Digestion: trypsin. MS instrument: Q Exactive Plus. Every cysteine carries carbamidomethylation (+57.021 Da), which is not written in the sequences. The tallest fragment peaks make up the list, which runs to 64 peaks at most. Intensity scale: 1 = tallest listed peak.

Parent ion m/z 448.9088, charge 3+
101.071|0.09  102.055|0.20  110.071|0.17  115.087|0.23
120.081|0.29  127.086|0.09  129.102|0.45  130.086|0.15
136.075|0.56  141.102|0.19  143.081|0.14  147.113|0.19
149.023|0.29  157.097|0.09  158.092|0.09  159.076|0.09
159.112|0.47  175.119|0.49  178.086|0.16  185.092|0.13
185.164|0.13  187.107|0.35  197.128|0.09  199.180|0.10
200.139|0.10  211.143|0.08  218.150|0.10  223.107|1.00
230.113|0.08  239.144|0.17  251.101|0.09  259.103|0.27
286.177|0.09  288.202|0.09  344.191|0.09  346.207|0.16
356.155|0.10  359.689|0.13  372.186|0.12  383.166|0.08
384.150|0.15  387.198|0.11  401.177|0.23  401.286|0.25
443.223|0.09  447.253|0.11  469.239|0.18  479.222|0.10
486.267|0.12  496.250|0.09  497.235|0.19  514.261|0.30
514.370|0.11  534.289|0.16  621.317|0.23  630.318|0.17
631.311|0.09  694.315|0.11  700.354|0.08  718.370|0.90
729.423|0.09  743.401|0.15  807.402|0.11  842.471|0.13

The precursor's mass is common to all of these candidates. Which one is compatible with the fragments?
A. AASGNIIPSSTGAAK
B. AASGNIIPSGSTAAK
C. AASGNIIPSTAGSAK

Select A (AASGNIIPSSTGAAK). Ion types: b and y; matched: 12 for A, 10 for B and 10 for C.

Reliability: secure
Identified fragments:
  147.113 y1
  218.150 y2
  346.207 y4
  447.253 y5
  534.289 y6
  621.317 y7
  718.370 y8
  359.689 y8++
  143.081 b2
  230.113 b3
  401.177 b5
  514.261 b6
  129.102 y1-H2O
  130.086 y1-NH3
  200.139 y2-H2O
  700.354 y8-H2O
  383.166 b5-H2O
  384.150 b5-NH3
  496.250 b6-H2O
  497.235 b6-NH3
  115.087 a2
  486.267 a6
  259.103 internal-SGN
  372.186 internal-SGNI